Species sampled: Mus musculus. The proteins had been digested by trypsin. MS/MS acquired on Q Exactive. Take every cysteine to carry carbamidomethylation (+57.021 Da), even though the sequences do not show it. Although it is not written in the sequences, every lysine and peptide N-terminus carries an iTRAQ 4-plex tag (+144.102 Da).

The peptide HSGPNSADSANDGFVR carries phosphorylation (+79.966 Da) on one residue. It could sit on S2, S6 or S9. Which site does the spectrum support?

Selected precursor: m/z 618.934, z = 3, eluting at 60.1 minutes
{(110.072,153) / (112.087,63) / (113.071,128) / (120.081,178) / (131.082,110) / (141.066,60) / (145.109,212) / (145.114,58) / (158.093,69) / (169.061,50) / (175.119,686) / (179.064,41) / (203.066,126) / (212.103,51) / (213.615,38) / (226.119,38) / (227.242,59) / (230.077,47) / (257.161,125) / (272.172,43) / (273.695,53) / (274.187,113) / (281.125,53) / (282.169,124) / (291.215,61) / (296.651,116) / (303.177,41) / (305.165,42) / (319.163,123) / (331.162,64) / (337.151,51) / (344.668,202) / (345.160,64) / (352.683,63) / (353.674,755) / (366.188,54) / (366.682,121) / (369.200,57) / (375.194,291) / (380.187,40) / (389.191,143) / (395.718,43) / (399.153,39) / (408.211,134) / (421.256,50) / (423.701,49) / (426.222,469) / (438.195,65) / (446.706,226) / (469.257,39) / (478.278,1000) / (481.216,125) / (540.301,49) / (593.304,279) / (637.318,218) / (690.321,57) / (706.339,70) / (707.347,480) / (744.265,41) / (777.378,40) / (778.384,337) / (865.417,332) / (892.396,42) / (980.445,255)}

It sits on S6: HSGPNS[+79.9663]ADSANDGFVR. Ion evidence (y(8) at 865.417 and y(9) at 980.445) fits S6, not S9. When tested against b(5)^2 at 319.163, b(3) at 426.222 and b(5) at 637.318, the placement at S6 holds and the placement at S2 does not.

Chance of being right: 99%
Annotation: 110.072 [immonium H], 112.087 [immonium R-NH3], 120.081 [immonium F], 145.109 [tag ion], 158.093 [y(1)-NH3], 175.119 [y(1)], 203.066 [internal DS], 212.103 [internal PN], 213.615 [b(3)^2], 230.077 [internal ND], 257.161 [y(2)-NH3], 274.187 [y(2)], 282.169 [b(1)], 319.163 [b(5)^2], 353.674 [b(6)-H3PO4^2], 369.200 [b(2)], 389.191 [b(7)-H3PO4^2], 408.211 [b(3)-H2O], 421.256 [y(3)], 426.222 [b(3)], 446.706 [b(8)-H3PO4^2], 478.278 [y(4)], 593.304 [y(5)], 637.318 [b(5)], 690.321 [y(6)-NH3], 706.339 [b(6)-H3PO4], 707.347 [y(6)], 777.378 [b(7)-H3PO4], 778.384 [y(7)], 865.417 [y(8)], 892.396 [b(8)-H3PO4], 980.445 [y(9)]